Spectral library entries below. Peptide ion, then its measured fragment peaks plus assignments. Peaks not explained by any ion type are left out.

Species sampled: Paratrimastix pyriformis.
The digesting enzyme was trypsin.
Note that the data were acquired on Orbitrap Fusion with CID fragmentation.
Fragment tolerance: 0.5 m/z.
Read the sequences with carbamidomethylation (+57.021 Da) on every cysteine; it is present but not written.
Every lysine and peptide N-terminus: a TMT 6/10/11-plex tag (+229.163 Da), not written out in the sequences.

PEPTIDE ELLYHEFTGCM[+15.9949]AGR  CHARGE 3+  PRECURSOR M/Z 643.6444
443.5 (I=23.0) (b5(2+))
508.0 (I=50.7) (b6(2+))
581.4 (I=19.4) (b7(2+))
585.5 (I=7.7) (b3)
591.3 (I=6.3) (y10(2+))
610.4 (I=12.9) (y5)
611.5 (I=4.4) (y5 isotope)
622.7 (I=100.0) (b8-18(2+))
632.0 (I=14.1) (b8(2+))
637.8 (I=15.7) (precursor-18(3+))
667.4 (I=7.7) (y6)
668.4 (I=3.1) (y6 isotope)
748.5 (I=25.6) (b4)
749.5 (I=10.9) (b4 isotope)
768.3 (I=13.6) (y7)
769.4 (I=8.0) (y7 isotope)
885.5 (I=3.1) (b5)
1044.5 (I=8.1) (y9)
1045.5 (I=5.9) (y9 isotope)
ID confidence: high

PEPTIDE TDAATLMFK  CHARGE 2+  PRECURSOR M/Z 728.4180
303.3 (I=3.6) (a1)
331.3 (I=11.7) (b1)
376.4 (I=29.9) (y1)
428.3 (I=2.9) (b2-18)
446.3 (I=100.0) (b2)
447.4 (I=3.3) (b2 isotope)
489.3 (I=2.9) (a3)
517.3 (I=27.1) (b3)
523.4 (I=45.1) (y2)
524.4 (I=3.0) (y2 isotope)
560.4 (I=7.0) (a4)
588.3 (I=32.3) (b4)
654.4 (I=50.9) (y3)
655.5 (I=5.3) (y3 isotope)
671.4 (I=11.9) (b5-18)
689.4 (I=26.9) (b5)
719.4 (I=63.3) (precursor-18(2+))
767.5 (I=28.6) (y4)
768.6 (I=2.5) (y4 isotope)
774.5 (I=5.4) (a6)
784.4 (I=17.7) (b6-18)
802.5 (I=34.4) (b6)
803.6 (I=2.4) (b6 isotope)
868.5 (I=38.1) (y5)
933.6 (I=39.8) (b7)
939.6 (I=35.6) (y6)
992.6 (I=2.7) (y7-18)
1010.8 (I=99.0) (y7)
1080.7 (I=21.7) (b8)
1107.7 (I=2.9) (y8-18)
ID confidence: high

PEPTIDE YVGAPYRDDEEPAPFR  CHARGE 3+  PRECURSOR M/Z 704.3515
393.2 (I=8.0) (b1)
402.2 (I=7.9) (y3-17)
419.3 (I=4.8) (y3)
473.3 (I=3.6) (y4-17)
492.3 (I=5.3) (b2)
549.4 (I=5.6) (b3)
576.2 (I=10.8) (b8(2+))
587.3 (I=54.5) (y5)
588.3 (I=23.4) (y5 isotope)
620.3 (I=19.5) (b4)
621.3 (I=6.7) (b4 isotope)
634.1 (I=100.0) (b9(2+))
716.3 (I=7.7) (y6)
746.3 (I=2.3) (y12(2+))
763.1 (I=72.1) (b11(2+))
845.4 (I=22.6) (y7)
860.2 (I=13.1) (y15(2+))
960.4 (I=5.2) (y8)
969.5 (I=20.8) (b15(2+))
1075.6 (I=2.9) (y9)
ID confidence: high

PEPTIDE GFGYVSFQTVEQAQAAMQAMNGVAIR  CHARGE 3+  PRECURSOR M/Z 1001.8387
288.2 (I=3.9) (y2)
359.3 (I=39.4) (y3)
360.1 (I=4.0) (y3 isotope)
458.3 (I=3.8) (y4)
515.4 (I=10.9) (y5)
612.4 (I=3.8) (y6-17)
629.4 (I=13.0) (y6)
753.3 (I=6.6) (b5)
760.5 (I=14.1) (y7)
822.7 (I=25.0) (b13(2+))
922.2 (I=72.8) (b15(2+))
957.5 (I=9.3) (b16(2+))
959.5 (I=6.7) (y9)
987.6 (I=4.1) (b7)
1023.2 (I=8.6) (b17(2+))
1090.7 (I=9.3) (y10)
1091.5 (I=6.0) (y10 isotope)
1115.7 (I=7.3) (b8)
1116.7 (I=3.8) (b8 isotope)
1122.9 (I=100.0) (b19(2+))
1161.8 (I=9.7) (y11)
1188.0 (I=8.6) (b20(2+))
1216.7 (I=4.9) (b9)
1245.6 (I=12.4) (b21(2+))
1274.1 (I=23.4) (b22(2+))
1315.5 (I=30.1) (b10)
1359.3 (I=23.6) (y25(2+))
1573.0 (I=5.1) (b12)
1573.8 (I=5.3) (b12 isotope)
1643.9 (I=4.3) (b13)
ID confidence: high

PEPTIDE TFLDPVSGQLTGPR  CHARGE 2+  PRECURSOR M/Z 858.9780
331.3 (I=3.0) (b1)
478.3 (I=5.1) (b2)
591.4 (I=6.4) (b3)
706.4 (I=74.5) (b4)
707.6 (I=5.8) (b4 isotope)
728.4 (I=2.2) (y7)
815.4 (I=3.2) (y8)
850.1 (I=9.4) (precursor-18(2+))
902.6 (I=2.6) (b6)
989.7 (I=1.3) (b7)
993.6 (I=1.8) (y10-18)
1011.8 (I=100.0) (y10)
1126.7 (I=8.9) (y11)
1174.8 (I=1.6) (b9)
1239.8 (I=4.2) (y12)
1287.8 (I=1.6) (b10)
1386.9 (I=5.5) (y13)
1387.9 (I=1.4) (y13 isotope)
ID confidence: high